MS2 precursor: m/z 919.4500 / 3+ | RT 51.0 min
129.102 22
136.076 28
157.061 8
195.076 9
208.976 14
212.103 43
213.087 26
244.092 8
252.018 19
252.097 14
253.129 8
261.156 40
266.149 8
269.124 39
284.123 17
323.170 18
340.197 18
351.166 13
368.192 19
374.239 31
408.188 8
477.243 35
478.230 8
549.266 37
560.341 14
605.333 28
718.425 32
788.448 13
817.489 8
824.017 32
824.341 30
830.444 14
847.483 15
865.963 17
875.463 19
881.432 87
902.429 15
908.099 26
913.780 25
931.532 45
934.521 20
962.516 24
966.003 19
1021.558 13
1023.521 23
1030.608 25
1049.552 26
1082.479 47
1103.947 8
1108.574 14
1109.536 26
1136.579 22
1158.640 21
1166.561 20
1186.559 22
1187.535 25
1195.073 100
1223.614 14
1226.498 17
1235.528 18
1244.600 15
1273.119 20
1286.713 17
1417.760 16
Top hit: NPGVGNGDDEAAELM[Oxidation]QQVNVLKLTVE (probable, 90%)
Modified residues: oxidation on M15
Theoretical neutral mass: 2755.3334 Da
Precursor error: -1.9 ppm
Matched intensity: 39%
Bonds covered: 12 of 25
Protein: Microtubule-associated protein RP/EB family member 1 (MAPRE1, Q15691)
Neutral mass: 2755.328 Da
Residues the ladder does not order: G7-D8, E10-A11, M15-E26
Interpreted peaks:
129.102 22 ?
136.076 28 ?
157.061 8 ?
195.076 9 b2-17
208.976 14 ?
212.103 43 b2
213.087 26 ?
244.092 8 ?
252.018 19 ?
252.097 14 b3-17
253.129 8 ?
261.156 40 ?
266.149 8 ?
269.124 39 b3
284.123 17 ?
323.170 18 ?
340.197 18 a4
351.166 13 b4-17
368.192 19 b4
374.239 31 ?
408.188 8 b5-17
477.243 35 ?
478.230 8 ?
549.266 37 ?
560.341 14 ?
605.333 28 ?
718.425 32 ?
788.448 13 ?
817.489 8 ?
824.017 32 ?
824.341 30 ?
830.444 14 y14^2+
847.483 15 ?
865.963 17 y15^2+
875.463 19 ?
881.432 87 y25^3+
902.429 15 ?
908.099 26 ?
913.780 25 p-17^3+
931.532 45 ?
934.521 20 ?
962.516 24 ?
966.003 19 y17^2+
1021.558 13 ?
1023.521 23 y18^2+
1030.608 25 ?
1049.552 26 ?
1082.479 47 ?
1103.947 8 ?
1108.574 14 ?
1109.536 26 y20^2+
1136.579 22 ?
1158.640 21 ?
1166.561 20 y21^2+
1186.559 22 y22-17^2+
1187.535 25 ?
1195.073 100 y22^2+
1223.614 14 ?
1226.498 17 b13
1235.528 18 ?
1244.600 15 y23^2+
1273.119 20 y24^2+
1286.713 17 ?
1417.760 16 y12

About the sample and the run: Derived from Homo sapiens. Fragmentation was done with HCD.